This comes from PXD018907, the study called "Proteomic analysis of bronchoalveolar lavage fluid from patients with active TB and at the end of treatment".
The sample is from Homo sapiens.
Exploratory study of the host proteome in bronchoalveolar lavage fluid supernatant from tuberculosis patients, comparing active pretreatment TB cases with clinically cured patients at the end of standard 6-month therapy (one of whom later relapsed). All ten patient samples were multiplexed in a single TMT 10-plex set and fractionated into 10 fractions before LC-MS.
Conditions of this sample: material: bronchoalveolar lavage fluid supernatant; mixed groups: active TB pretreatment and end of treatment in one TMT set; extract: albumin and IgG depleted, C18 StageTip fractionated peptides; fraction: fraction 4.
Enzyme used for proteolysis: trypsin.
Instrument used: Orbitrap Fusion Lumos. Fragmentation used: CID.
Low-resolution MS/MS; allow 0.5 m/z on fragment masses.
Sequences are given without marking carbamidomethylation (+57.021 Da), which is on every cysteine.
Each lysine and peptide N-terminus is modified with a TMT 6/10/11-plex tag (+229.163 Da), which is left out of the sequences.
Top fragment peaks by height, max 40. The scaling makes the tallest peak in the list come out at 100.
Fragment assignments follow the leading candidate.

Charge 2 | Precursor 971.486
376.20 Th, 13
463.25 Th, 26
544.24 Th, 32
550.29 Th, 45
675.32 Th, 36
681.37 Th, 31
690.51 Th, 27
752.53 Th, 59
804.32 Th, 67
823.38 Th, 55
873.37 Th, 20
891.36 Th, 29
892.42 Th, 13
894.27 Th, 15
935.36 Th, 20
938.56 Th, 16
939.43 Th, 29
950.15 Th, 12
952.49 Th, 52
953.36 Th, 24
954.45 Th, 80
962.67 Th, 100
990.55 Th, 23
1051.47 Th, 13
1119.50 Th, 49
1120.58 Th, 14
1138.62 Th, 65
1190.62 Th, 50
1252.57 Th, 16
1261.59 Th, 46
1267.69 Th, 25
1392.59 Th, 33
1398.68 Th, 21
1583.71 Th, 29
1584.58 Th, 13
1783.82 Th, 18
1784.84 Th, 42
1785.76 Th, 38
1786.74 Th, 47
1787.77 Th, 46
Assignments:
- y1, 376.20
- y2, 463.25
- b3, 544.24
- y3, 550.29
- b4, 675.32
- y4, 681.37
- y5, 752.53
- b5, 804.32
- y6, 823.38
- b6-H2O, 873.37
- b6, 891.36
- b6 13C, 892.42
- y7-NH3, 935.36
- y7, 952.49
- y7 13C, 953.36
- precursor-H2O++, 962.67
- b7, 990.55
- y8, 1051.47
- b8, 1119.50
- y9, 1138.62
- b9, 1190.62
- b10, 1261.59
- y10, 1267.69
- b11, 1392.59
- y11, 1398.68
- y13, 1583.71
- y13 13C, 1584.58
Candidates:
  EGQMESVEAAMSSK (99%)
Molecular formula: C74[13C]8H138N18[15N]2O29S2 | Calculated monoisotopic mass: 1940.9589 Da | Explained intensity: 71% | Protein's organism: Homo sapiens